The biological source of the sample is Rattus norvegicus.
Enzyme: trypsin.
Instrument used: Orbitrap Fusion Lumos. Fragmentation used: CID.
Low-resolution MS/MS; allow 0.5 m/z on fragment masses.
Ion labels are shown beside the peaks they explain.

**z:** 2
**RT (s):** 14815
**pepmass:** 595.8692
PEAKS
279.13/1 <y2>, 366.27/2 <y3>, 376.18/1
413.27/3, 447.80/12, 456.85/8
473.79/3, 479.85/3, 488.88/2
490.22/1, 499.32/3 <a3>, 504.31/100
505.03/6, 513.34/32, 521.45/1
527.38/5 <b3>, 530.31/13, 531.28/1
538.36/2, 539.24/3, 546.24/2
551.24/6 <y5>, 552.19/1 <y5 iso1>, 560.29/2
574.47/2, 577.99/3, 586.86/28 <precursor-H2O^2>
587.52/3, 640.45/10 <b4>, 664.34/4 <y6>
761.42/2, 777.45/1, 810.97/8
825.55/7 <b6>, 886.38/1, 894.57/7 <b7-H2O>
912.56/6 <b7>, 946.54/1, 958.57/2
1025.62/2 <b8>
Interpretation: (tmt)-LALIGQSLF, probability 0.99
Molecular formula: C54[13C]4H96N11[15N]O14
Calculated mass: 1189.7273 Da
Error: -2.9 ppm
Explained intensity: 27%
Bond coverage: 5 of 8
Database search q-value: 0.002
Stretches of unproven order: L1-L3, G5-Q6